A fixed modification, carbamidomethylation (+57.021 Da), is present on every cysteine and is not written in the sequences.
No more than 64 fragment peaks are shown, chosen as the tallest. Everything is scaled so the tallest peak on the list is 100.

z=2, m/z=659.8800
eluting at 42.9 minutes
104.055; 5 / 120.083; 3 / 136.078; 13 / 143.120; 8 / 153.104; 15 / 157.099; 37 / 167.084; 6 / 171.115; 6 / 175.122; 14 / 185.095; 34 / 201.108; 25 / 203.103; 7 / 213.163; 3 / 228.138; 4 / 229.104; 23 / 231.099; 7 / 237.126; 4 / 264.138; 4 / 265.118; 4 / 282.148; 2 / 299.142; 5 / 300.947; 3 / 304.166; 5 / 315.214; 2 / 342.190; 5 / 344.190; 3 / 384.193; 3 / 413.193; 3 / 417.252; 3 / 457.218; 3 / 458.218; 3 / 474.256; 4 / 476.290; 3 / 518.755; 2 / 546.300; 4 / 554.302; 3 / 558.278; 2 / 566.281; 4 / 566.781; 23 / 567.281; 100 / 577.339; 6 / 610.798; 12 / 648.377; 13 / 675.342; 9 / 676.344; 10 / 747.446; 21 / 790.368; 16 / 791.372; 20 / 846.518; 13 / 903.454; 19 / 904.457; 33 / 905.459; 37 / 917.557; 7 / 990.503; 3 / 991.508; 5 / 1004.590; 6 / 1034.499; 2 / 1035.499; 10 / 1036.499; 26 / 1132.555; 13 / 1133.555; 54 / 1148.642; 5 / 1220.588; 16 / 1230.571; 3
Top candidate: GLGSSAVVATSITR 99%
Modifications: none | Formula: C55H99N17O20 | Error: +15.3 ppm | Bonds covered: 10 of 13 | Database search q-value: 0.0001 | Observed mass: 1317.745 Da | Residues whose order the peaks leave open: G1-L2, S11-T13
Peak annotations:
ion	m/z
a2+	143.120
b2-H2O+	153.104
b2+	171.115
y1+	175.122
b3+	228.138
b5-H2O+	384.193
y4+	476.290
b7-H2O+	554.302
y5+	577.339
y6+	648.377
y7+	747.446
y8+	846.518
y9+	917.557
y10+	1004.590
y12+	1148.642

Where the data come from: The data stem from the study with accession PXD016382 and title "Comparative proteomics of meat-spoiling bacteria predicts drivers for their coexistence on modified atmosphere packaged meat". Sample details: material: bacterial cells; medium: meat simulation medium; time: exponential growth phase. The protease here was trypsin. Fragmentation was carried out by HCD, with Q Exactive HF-X as the instrument.